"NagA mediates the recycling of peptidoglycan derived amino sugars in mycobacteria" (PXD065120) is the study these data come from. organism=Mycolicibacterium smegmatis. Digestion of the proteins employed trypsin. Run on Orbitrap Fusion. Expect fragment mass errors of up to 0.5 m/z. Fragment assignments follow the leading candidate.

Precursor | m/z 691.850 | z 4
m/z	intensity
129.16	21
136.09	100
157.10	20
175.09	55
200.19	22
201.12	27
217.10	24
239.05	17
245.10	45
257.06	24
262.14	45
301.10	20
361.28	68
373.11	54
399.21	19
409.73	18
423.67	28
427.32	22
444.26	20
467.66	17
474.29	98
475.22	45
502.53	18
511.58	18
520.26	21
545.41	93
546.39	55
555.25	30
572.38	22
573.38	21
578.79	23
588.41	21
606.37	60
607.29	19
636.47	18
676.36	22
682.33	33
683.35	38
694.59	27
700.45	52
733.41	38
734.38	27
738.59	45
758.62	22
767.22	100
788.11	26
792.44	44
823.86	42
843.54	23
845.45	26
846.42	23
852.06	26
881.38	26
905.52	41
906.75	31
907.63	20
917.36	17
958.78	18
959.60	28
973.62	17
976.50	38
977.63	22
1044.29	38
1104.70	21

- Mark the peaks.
  175.09 [y1 +R], 606.37 [y5], 361.28 [y6++ +D], 792.44 [y7 +A], 905.52 [y8 +L], 976.50 [y9 +A], 1104.70 [y10 +Q], 788.11 [y15++], 852.06 [y16++ +Q], 444.26 [b4], 572.38 [b5 +Q], 700.45 [b6 +Q], 157.10 [y1-H2O], 555.25 [b5-NH3], 682.33 [b6-H2O], 845.45 [b7-H2O], 917.36 [b8-NH3], 588.41 [y11++ or y5-H2O], 738.59 [y14++ or b13++], 136.09 [imm. Y], 607.29 [y5 isotope], 977.63 [y9 isotope]

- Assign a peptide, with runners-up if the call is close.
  {"QPAFQQYAQQVADNAQALADGFVKR": 0.99}

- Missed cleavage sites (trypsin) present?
  missed=1; after K24.

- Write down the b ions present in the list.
  b4, b5 and b6.

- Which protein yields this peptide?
  Serine hydroxymethyltransferase (glyA, A0R2V7), residues 339 to 363.

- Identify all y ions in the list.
  y1, y5, y6, y7, y8, y9, y10, y15 and y16.